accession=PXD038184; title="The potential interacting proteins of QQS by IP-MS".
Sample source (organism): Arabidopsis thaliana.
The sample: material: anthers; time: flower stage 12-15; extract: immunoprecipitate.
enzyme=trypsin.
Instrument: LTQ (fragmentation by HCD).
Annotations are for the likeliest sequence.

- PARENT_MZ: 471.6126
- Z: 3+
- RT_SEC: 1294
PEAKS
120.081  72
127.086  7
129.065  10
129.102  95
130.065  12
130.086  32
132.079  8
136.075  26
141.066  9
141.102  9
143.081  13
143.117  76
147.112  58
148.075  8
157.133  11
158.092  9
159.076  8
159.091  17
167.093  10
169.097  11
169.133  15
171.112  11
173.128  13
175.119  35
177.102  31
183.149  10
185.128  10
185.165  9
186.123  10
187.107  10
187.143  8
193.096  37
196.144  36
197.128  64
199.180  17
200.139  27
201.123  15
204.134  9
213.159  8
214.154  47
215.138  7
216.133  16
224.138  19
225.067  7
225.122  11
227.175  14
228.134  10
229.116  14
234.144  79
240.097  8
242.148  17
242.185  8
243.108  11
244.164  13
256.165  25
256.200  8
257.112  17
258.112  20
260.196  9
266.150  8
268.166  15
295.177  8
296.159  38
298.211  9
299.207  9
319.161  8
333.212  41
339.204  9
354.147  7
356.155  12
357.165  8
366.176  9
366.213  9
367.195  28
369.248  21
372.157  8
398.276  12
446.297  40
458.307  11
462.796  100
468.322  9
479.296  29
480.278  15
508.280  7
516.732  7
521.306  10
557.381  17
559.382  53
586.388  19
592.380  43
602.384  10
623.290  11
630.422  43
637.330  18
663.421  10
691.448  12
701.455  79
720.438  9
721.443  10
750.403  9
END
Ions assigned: y1 147.11, y5 637.33, y6 750.40, y9(2+) 508.28, b1 171.11, b2 299.21, b3 398.28, b5 592.38, b6 663.42, y1-H2O 129.10, y1-NH3 130.09, y6-NH3(2+) 367.20, b2-H2O(2+) 141.10, a1 143.12, imm F 120.08
Best hit: [+57.0215]-LKVPPALNQFTK
Confidence: strong
Explained intensity: 24%; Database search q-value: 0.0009